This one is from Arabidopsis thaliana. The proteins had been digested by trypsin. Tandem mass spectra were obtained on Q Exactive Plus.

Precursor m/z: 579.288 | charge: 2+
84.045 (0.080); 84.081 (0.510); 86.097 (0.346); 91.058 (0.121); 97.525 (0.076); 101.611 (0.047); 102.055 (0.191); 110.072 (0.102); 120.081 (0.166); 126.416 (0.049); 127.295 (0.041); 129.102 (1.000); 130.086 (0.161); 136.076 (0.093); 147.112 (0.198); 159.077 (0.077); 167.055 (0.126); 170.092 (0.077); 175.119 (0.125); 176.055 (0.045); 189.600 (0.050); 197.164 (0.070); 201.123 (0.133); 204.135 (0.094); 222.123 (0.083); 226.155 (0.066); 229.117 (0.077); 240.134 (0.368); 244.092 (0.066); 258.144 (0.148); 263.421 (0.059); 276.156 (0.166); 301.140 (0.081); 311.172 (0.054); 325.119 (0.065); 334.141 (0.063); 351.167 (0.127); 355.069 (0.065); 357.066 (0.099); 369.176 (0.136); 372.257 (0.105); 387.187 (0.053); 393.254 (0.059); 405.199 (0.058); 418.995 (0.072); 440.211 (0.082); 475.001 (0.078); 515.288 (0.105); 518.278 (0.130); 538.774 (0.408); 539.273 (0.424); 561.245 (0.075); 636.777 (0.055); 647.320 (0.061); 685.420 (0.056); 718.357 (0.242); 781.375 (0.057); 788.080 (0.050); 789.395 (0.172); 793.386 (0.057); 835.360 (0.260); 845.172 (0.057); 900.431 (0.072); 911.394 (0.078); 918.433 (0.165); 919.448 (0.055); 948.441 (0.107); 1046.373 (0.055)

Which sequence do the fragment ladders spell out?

The precursor ion at m/z 579.288 carries charge 2+, so its neutral mass is 1156.561 Da.

Start at 19.018 (water plus a proton) and follow the y series from the C-terminus:
y1 147.112: +128.094 = K
y2 276.156: +129.044 = E
y3 405.199: +129.043 = E
y4 518.278: +113.079 = L/I
y5 647.320: +129.042 = E
y6 718.357: +71.037 = A
y7 789.395: +71.038 = A
y8 918.433: +129.038 = E
The last y ion falls 239.14 short of MH+, which corresponds to a stretch that the mass alone does not identify

Start at 1.007 (a proton) and follow the b series from the N-terminus:
b(n) 240.134: +239.127 = a stretch that the mass alone does not identify
b(n) 369.176: +129.042 = E
b(n) 440.211: +71.035 = A

Putting the steps together: <gap 239.127>EAAELEEK. This is not a full sequence. I and L are not distinguished.

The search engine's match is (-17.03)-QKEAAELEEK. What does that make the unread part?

The gap of 239.127 is (-17.03)-QK, calculated 239.127.
Calculated mass 1156.561 Da; observed 1156.561 Da.

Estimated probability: 99%
Peaks accounted for: a1 84.045, immonium K-17 84.081, immonium L/I 86.097, immonium E 102.055, y1-18 129.102, y1-17 130.086, y1 147.112, b2-18 222.123, b2 240.134, y2-18 258.144, y2 276.156, b3-18 351.167, b3 369.176, y3-18 387.187, y3 405.199, b4 440.211, y4 518.278, y5 647.320, y6 718.357, y7 789.395, y8-18 900.431, y8 918.433